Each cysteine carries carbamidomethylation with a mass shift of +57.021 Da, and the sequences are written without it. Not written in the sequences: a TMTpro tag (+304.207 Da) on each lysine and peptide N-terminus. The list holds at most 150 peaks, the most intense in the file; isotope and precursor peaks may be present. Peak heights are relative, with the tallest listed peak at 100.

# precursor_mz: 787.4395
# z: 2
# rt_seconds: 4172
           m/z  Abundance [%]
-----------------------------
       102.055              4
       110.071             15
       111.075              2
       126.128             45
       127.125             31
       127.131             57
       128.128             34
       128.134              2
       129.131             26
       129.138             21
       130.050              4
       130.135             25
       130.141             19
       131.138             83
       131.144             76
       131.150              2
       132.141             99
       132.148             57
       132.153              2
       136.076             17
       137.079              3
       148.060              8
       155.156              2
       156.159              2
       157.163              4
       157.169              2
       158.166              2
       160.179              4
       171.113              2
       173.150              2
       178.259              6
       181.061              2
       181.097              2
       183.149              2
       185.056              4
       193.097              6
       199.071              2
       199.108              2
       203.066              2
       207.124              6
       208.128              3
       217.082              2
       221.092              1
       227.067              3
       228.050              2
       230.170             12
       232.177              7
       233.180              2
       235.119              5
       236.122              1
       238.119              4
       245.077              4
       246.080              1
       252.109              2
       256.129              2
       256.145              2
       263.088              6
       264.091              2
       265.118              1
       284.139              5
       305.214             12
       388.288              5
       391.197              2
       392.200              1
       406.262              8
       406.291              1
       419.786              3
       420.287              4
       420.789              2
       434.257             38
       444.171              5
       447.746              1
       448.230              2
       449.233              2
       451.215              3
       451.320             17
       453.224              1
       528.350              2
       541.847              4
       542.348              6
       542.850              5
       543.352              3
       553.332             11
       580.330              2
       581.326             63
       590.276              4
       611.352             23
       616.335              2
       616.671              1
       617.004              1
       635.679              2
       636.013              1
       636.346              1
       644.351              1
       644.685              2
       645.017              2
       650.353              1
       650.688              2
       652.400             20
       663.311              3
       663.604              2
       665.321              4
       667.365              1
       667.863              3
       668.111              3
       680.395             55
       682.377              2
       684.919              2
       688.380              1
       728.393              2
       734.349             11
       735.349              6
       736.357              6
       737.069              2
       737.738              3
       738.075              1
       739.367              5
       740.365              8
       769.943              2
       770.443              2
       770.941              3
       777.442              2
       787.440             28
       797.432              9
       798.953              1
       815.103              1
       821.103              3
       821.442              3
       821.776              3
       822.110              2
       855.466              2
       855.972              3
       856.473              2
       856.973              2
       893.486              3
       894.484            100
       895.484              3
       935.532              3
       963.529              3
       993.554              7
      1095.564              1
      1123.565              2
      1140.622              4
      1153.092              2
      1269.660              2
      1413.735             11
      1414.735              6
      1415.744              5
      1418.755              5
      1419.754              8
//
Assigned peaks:
  451.320 y1 +K
  611.352 y2 +C
  797.432 y3 +W
  894.484 y4 +P
  447.746 y4++
  993.554 y5 +V
  1140.622 y6 +F
  434.257 b1 +E
  581.326 b2 +F
  680.395 b3 +V
  777.442 b4 +P
  963.529 b5 +W
  1123.565 b6 +C
  406.262 a1
  553.332 a2
  652.400 a3
  935.532 a5
  1095.564 a6
  787.440 prec++
  256.145 internal PW-CO
  284.139 internal PW
  444.171 internal PWC
  102.055 E immonium
  305.214 intact tag
  126.128 tag reporter
  127.125 tag reporter
  127.131 tag reporter
  128.128 tag reporter
  128.134 tag reporter
  129.131 tag reporter
  129.138 tag reporter
  130.135 tag reporter
  130.141 tag reporter
  131.138 tag reporter
  131.144 tag reporter
  131.150 tag reporter
  132.141 tag reporter
  132.148 tag reporter
  132.153 tag reporter
  895.484 y4 M+1
ID: EFVPWCK (prob. 99%)
PTMs: only the fixed ones; Monoisotopic mass: 1572.8620 Da; Precursor error: +1.6 ppm; Share of listed intensity explained: 73%; Cleavages seen: 6 of 6; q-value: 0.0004; Taxon: Mus musculus

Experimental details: Organism: Mus musculus. Experimental condition: material: heart. Enzyme: trypsin. Note that the data were acquired on Orbitrap Fusion Lumos with HCD fragmentation.